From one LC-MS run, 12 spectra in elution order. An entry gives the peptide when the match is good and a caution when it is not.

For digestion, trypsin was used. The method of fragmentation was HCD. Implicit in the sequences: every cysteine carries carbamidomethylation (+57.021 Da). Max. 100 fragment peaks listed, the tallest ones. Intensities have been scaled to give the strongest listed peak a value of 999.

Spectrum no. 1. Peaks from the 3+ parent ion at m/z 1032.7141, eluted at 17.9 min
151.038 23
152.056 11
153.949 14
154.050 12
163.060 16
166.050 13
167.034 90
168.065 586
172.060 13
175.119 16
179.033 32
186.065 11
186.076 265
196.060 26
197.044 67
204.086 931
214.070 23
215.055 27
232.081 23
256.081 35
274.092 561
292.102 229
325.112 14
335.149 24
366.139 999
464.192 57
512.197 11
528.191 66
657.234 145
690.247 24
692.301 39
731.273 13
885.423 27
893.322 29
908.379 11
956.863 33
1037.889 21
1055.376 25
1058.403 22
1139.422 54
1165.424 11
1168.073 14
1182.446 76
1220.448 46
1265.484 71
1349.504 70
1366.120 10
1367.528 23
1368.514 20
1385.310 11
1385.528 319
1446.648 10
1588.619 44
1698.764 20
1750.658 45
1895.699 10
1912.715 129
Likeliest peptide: NCTDIDECR carrying about 1914 Da of N-glycan of unsettled composition
How sure: 90%
Alternatives: none
Observed mass: 3095.120 Da
Fragment ions: {"168.065": "HexNAc-2H2O", "175.119": "y1+", "186.076": "HexNAc-H2O", "204.086": "HexNAc", "274.092": "NeuAc-H2O", "292.102": "NeuAc", "335.149": "y2+", "366.139": "HexHexNAc", "464.192": "y3+", "528.191": "Hex2HexNAc", "657.234": "HexHexNAcNeuAc", "692.301": "y5+", "908.379": "y7+", "956.863": "Y4++", "1037.889": "Y5++", "1182.446": "Y0+", "1385.528": "Y1+", "1588.619": "Y2+", "1750.658": "Y3+", "1912.715": "Y4+"}

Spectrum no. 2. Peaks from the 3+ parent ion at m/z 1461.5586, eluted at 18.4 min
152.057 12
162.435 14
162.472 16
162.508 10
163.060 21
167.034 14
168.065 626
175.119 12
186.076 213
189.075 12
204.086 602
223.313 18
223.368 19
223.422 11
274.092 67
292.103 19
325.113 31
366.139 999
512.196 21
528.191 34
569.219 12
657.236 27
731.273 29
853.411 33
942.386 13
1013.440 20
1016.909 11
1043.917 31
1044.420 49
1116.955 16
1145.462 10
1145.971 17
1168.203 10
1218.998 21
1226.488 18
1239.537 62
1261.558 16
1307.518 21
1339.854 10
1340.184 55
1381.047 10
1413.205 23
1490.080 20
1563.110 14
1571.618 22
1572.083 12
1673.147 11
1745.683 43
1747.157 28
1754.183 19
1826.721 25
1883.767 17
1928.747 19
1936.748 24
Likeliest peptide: GPNCSEPECPGNCHLR plus an N-glycan near 2499 Da; its composition is open
How sure: 90%
Alternatives: none
Observed mass: 4381.654 Da
Fragment ions: {"168.065": "HexNAc-2H2O", "175.119": "y1+", "186.076": "HexNAc-H2O", "204.086": "HexNAc", "366.139": "HexHexNAc", "512.196": "HexHexNAcFuc", "528.191": "Hex2HexNAc", "853.411": "y7+", "942.386": "Y0++", "1013.440": "y8+", "1043.917": "Y1++", "1044.420": "Y1++ M+1", "1116.955": "Y1+Fuc++", "1145.462": "Y2++", "1145.971": "Y2++ M+1", "1226.488": "Y3++", "1239.537": "y10+", "1307.518": "Y4++", "1826.721": "y15+", "1883.767": "Y0+"}

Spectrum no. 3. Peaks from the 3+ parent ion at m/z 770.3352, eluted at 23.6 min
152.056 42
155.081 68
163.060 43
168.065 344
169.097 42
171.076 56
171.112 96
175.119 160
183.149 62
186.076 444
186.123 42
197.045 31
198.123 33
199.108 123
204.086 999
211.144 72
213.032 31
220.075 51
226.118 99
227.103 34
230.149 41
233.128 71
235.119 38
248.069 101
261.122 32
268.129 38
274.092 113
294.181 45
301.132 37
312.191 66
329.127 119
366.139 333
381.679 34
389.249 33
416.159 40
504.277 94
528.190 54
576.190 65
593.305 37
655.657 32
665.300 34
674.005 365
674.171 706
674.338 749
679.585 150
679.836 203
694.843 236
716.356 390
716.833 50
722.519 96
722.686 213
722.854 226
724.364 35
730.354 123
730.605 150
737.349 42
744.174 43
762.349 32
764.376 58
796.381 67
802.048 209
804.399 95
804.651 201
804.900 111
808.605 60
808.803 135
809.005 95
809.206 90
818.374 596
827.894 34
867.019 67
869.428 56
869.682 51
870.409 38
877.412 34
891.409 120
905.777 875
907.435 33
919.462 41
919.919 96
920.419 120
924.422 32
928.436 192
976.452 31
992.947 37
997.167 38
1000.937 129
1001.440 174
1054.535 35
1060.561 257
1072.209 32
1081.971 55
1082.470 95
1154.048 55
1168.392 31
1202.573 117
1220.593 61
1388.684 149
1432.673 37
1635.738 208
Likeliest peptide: SCPACPGSNITIR plus an N-glycan near 876 Da; its composition is open
How sure: 90%
Alternatives: none
Observed mass: 2307.984 Da
Fragment ions: {"168.065": "HexNAc-2H2O", "175.119": "y1+", "186.076": "HexNAc-H2O", "186.123": "y3-H2O++", "204.086": "HexNAc", "220.075": "a2+", "248.069": "b2+", "329.127": "CPA internal", "366.139": "HexHexNAc", "389.249": "y3+", "416.159": "b4+", "528.190": "Hex2HexNAc", "576.190": "b5+", "593.305": "y11++", "716.833": "Y0++", "818.374": "Y1++", "891.409": "Y1+Fuc++", "919.919": "Y2++", "920.419": "Y2++ M+1", "992.947": "Y2+Fuc++", "1000.937": "Y3++", "1001.440": "Y3++ M+1", "1081.971": "Y4++", "1082.470": "Y4++ M+1", "1432.673": "Y0+", "1635.738": "Y1+"}

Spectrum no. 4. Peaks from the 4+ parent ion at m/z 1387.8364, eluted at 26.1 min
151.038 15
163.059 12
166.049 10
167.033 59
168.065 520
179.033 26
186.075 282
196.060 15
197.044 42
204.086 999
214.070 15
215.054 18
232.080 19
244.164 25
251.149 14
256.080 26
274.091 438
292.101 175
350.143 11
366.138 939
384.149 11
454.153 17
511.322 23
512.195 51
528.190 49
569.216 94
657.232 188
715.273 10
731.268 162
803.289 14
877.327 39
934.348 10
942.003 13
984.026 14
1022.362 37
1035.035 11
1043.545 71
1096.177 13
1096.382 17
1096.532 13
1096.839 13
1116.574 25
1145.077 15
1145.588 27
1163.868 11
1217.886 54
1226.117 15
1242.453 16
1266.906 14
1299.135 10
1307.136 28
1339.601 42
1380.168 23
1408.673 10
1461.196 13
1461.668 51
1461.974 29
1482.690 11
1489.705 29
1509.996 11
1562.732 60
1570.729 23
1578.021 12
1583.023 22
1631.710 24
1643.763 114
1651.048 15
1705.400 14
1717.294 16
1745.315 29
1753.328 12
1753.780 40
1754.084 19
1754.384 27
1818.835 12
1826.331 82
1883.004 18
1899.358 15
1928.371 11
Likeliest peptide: unassigned
Observed mass: 5547.316 Da

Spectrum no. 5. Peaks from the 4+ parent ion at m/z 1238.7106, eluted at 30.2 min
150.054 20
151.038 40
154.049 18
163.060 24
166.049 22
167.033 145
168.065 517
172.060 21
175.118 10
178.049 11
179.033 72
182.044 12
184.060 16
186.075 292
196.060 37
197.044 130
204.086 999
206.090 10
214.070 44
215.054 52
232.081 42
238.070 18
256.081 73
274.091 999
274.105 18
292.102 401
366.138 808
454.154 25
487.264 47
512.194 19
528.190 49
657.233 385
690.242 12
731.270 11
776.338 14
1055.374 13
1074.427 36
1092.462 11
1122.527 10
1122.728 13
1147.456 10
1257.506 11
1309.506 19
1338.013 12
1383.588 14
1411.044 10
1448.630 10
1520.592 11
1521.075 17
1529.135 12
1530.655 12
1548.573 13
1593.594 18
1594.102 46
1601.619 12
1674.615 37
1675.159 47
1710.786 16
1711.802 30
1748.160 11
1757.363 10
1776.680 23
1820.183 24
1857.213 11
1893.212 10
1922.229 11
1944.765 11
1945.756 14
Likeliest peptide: GN(HexNAc5Hex6Fuc1NeuAc3)FSTEGCGCVCEPGWK
How sure: 90%
Alternatives: none
Observed mass: 4950.813 Da
Stretches of unproven order: G1-E6, G7-C8, G9-V11, C12-E13, P14-K17
Fragment ions: {"168.065": "HexNAc-2H2O", "186.075": "HexNAc-H2O", "204.086": "HexNAc", "274.091": "NeuAc-H2O", "292.102": "NeuAc", "366.138": "HexHexNAc", "487.264": "y4+", "512.194": "HexHexNAcFuc", "528.190": "Hex2HexNAc", "657.233": "HexHexNAcNeuAc", "776.338": "y6+", "1074.427": "Y1++", "1092.462": "y9+", "1147.456": "Y1+Fuc++", "1309.506": "y11+", "1338.013": "Y4++", "1944.765": "Y0+", "1945.756": "Y0+ M+1"}

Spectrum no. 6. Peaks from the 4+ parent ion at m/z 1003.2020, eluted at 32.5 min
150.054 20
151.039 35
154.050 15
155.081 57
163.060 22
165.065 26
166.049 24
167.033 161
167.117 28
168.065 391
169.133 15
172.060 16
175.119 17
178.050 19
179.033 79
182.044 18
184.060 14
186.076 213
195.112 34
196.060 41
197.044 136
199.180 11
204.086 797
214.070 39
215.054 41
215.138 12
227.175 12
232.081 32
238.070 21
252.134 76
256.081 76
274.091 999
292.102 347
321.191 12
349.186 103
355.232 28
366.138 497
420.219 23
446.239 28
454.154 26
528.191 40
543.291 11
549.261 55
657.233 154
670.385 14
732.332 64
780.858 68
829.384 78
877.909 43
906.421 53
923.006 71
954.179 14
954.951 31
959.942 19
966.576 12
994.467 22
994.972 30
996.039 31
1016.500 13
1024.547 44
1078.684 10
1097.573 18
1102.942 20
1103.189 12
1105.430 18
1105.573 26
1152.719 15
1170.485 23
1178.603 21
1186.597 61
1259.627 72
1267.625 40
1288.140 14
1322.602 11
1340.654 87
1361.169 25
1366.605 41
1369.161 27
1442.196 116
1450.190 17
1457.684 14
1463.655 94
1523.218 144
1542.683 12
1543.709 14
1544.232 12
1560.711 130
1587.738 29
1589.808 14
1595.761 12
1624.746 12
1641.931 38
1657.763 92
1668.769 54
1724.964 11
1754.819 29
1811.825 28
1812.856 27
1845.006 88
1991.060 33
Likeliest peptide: LLQVVYLHSNNITK carrying about 2368 Da of N-glycan of unsettled composition
How sure: 90%
Alternatives: none
Observed mass: 4008.779 Da
Fragment ions: {"168.065": "HexNAc-2H2O", "186.076": "HexNAc-H2O", "199.180": "a2+", "204.086": "HexNAc", "215.138": "IT internal", "227.175": "b2+", "274.091": "NeuAc-H2O", "292.102": "NeuAc", "355.232": "b3+", "366.138": "HexHexNAc", "528.191": "Hex2HexNAc", "657.233": "HexHexNAcNeuAc", "923.006": "Y1++", "966.576": "b8+", "996.039": "Y1+Fuc++", "1024.547": "Y2++", "1097.573": "Y2+Fuc++", "1105.573": "Y3++", "1186.597": "Y4++", "1267.625": "Y5++", "1641.931": "Y0+", "1845.006": "Y1+", "1991.060": "Y1+Fuc+"}

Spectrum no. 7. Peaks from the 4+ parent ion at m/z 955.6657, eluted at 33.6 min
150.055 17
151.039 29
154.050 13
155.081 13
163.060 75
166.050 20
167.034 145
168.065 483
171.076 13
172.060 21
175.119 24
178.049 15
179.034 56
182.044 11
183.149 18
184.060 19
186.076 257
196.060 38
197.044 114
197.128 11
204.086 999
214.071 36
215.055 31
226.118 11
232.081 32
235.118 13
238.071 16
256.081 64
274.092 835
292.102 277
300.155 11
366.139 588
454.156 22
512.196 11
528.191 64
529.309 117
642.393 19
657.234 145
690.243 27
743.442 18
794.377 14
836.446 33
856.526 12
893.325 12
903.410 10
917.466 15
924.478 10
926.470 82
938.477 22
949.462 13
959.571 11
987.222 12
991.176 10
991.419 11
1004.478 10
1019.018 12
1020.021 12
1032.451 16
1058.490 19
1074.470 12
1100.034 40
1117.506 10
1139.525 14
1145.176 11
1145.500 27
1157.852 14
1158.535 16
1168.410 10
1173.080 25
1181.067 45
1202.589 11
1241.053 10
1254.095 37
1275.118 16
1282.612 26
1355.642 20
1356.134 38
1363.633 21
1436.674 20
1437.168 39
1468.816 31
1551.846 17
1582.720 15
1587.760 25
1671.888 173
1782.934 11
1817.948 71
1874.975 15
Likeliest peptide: VEAAQN(HexNAc4Hex5Fuc1NeuAc2)LTLPGSLR
How sure: 90%
Alternatives: none
Observed mass: 3818.634 Da
Stretches of unproven order: V1-A3, A4-N6, P10-L13
Fragment ions: {"155.081": "PG internal", "168.065": "HexNAc-2H2O", "175.119": "y1+", "186.076": "HexNAc-H2O", "204.086": "HexNAc", "274.092": "NeuAc-H2O", "292.102": "NeuAc", "300.155": "b3+", "366.139": "HexHexNAc", "512.196": "HexHexNAcFuc", "528.191": "Hex2HexNAc", "529.309": "y5+", "642.393": "y6+", "657.234": "HexHexNAcNeuAc", "743.442": "y7+", "836.446": "Y1++", "856.526": "y8+", "1019.018": "Y3++", "1100.034": "Y4++", "1181.067": "Y5++", "1468.816": "Y0+", "1671.888": "Y1+", "1817.948": "Y1+Fuc+", "1874.975": "Y2+"}

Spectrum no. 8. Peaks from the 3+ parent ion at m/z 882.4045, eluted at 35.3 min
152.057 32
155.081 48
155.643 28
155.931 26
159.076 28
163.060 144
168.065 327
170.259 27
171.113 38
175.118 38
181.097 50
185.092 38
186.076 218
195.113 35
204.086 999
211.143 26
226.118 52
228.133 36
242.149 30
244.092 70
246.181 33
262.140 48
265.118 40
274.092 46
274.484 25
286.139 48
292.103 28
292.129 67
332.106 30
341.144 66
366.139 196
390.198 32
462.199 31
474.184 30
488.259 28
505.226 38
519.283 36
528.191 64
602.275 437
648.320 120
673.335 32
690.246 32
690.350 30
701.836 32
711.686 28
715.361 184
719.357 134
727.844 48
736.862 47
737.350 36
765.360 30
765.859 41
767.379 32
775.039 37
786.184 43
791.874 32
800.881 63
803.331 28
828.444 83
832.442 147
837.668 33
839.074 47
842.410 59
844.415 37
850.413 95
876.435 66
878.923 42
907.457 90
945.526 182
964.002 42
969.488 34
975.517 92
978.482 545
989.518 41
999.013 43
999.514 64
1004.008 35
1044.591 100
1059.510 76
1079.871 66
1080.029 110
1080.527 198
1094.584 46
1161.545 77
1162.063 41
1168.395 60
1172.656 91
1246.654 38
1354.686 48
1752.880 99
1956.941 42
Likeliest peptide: YTGNASALFILPDQDK plus an N-glycan near 892 Da; its composition is open
How sure: 90%
Alternatives: none
Observed mass: 2644.192 Da
Fragment ions: {"159.076": "TG internal", "168.065": "HexNAc-2H2O", "186.076": "HexNAc-H2O", "204.086": "HexNAc", "211.143": "LP internal", "244.092": "DQ internal", "262.140": "y2+", "265.118": "b2+", "341.144": "PDQ internal", "366.139": "HexHexNAc", "390.198": "y3+", "488.259": "y8++", "505.226": "y4+", "528.191": "Hex2HexNAc", "602.275": "y5+", "715.361": "y6+", "828.444": "y7+", "975.517": "y8+", "978.482": "Y1++", "1080.029": "Y2++", "1080.527": "Y2++ M+1", "1246.654": "y11+", "1752.880": "Y0+"}

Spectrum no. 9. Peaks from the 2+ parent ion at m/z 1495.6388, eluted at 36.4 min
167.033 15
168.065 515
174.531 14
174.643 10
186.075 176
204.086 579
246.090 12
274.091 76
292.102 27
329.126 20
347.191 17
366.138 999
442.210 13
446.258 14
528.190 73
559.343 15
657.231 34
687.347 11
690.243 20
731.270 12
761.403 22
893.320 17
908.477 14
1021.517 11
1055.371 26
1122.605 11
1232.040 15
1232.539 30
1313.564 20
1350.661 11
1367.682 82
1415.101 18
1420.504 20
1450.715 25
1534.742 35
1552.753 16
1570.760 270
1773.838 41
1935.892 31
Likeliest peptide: NMTLFSDLVAEK, glycosylated (about 1623 Da of glycan, composition uncertain)
How sure: 90%
Alternatives: none
Observed mass: 2989.263 Da
Fragment ions: {"168.065": "HexNAc-2H2O", "186.075": "HexNAc-H2O", "204.086": "HexNAc", "246.090": "b2+", "329.126": "b3-H2O+", "347.191": "y3+", "366.138": "HexHexNAc", "442.210": "b4-H2O+", "446.258": "y4+", "528.190": "Hex2HexNAc", "559.343": "y5+", "761.403": "y7+", "908.477": "y8+", "1021.517": "b9+", "1122.605": "y10+", "1367.682": "Y0+", "1570.760": "Y1+", "1773.838": "Y2+", "1935.892": "Y3+"}

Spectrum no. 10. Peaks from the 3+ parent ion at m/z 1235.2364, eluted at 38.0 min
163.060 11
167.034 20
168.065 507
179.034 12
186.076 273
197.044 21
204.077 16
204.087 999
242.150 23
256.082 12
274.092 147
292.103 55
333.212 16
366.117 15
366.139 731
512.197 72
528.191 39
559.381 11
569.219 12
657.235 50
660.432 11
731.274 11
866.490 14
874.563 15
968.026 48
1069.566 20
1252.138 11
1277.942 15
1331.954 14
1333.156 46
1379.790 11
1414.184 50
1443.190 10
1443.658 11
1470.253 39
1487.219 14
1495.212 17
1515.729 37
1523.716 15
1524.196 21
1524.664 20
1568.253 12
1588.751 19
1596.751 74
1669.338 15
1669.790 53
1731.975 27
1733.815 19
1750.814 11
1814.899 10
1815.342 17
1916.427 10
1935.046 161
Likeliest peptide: LQLSNGNMTLTLLSVK plus an N-glycan near 1972 Da; its composition is open
How sure: 90%
Alternatives: none
Observed mass: 3702.687 Da
Fragment ions: {"168.065": "HexNAc-2H2O", "186.076": "HexNAc-H2O", "204.087": "HexNAc", "242.150": "b2+", "333.212": "y3+", "366.139": "HexHexNAc", "512.197": "HexHexNAcFuc", "528.191": "Hex2HexNAc", "559.381": "y5+", "660.432": "y6+", "866.490": "Y0++", "874.563": "y8+", "968.026": "Y1++", "1069.566": "Y2++", "1731.975": "Y0+", "1935.046": "Y1+"}

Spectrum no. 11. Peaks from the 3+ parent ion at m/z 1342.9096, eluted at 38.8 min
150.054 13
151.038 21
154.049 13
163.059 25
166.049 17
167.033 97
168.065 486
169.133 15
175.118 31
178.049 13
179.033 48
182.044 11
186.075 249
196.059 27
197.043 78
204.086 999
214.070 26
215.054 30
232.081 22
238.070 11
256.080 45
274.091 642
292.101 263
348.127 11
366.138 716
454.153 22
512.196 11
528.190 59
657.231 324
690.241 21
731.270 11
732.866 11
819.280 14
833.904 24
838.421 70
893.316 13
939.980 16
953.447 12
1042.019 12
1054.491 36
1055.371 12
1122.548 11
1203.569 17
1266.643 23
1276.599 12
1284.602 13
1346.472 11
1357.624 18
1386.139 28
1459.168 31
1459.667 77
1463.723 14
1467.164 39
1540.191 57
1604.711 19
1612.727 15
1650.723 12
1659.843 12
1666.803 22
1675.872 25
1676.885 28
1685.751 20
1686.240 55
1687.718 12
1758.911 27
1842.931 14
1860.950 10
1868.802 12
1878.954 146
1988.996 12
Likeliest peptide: VLPVN(HexNAc4Hex5Fuc1NeuAc2)VTDYCQLVR
How sure: 90%
Alternatives: none
Observed mass: 4025.707 Da
Stretches of unproven order: V1-L2, P3-V6, Y9-V13
Fragment ions: {"168.065": "HexNAc-2H2O", "175.118": "y1+", "186.075": "HexNAc-H2O", "204.086": "HexNAc", "274.091": "NeuAc-H2O", "292.101": "NeuAc", "366.138": "HexHexNAc", "512.196": "HexHexNAcFuc", "528.190": "Hex2HexNAc", "657.231": "HexHexNAcNeuAc", "838.421": "y6+", "939.980": "Y1++", "953.447": "y7+", "1054.491": "y8+", "1122.548": "Y3++", "1203.569": "Y4++", "1284.602": "Y5++", "1463.723": "y12+", "1675.872": "Y0+", "1676.885": "Y0+ M+1", "1878.954": "Y1+"}

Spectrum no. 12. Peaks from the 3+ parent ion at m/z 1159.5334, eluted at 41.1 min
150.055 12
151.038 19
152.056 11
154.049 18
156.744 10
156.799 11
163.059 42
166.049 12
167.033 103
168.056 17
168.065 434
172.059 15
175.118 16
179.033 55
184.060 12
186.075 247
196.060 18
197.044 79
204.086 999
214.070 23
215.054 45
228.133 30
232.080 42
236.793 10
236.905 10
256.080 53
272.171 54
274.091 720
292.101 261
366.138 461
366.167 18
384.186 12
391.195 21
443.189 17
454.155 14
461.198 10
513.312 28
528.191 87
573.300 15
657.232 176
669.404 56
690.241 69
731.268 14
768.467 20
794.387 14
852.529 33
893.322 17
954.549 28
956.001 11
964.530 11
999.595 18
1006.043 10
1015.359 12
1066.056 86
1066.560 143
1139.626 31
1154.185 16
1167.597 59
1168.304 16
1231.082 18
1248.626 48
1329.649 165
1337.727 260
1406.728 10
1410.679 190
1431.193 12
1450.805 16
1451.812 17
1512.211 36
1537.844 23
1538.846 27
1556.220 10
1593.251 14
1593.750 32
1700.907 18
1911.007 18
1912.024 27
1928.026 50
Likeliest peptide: LN(HexNAc3Hex4NeuAc1)YSLPTGQWVGVQLPR
How sure: 90%
Alternatives: none
Observed mass: 3475.578 Da
Stretches of unproven order: L1-N2, P6-T7, G8-Q9, G12-V13, Q14-L15
Fragment ions: {"168.065": "HexNAc-2H2O", "175.118": "y1+", "186.075": "HexNAc-H2O", "204.086": "HexNAc", "228.133": "b2+", "272.171": "y2+", "274.091": "NeuAc-H2O", "292.101": "NeuAc", "366.138": "HexHexNAc", "384.186": "PTGQ internal", "391.195": "b3+", "461.198": "b4-NH3+", "513.312": "y4+", "528.191": "Hex2HexNAc", "573.300": "b5-H2O+", "657.232": "HexHexNAcNeuAc", "669.404": "y6+", "768.467": "y7+", "954.549": "y8+", "964.530": "Y0++", "1066.056": "Y1++", "1066.560": "Y1++ M+1", "1139.626": "y10+", "1167.597": "Y2++", "1248.626": "Y3++", "1329.649": "Y4++", "1337.727": "y12+", "1410.679": "Y5++", "1450.805": "y13+", "1451.812": "y13+ M+1", "1537.844": "y14+", "1538.846": "y14+ M+1", "1700.907": "y15+", "1928.026": "Y0+"}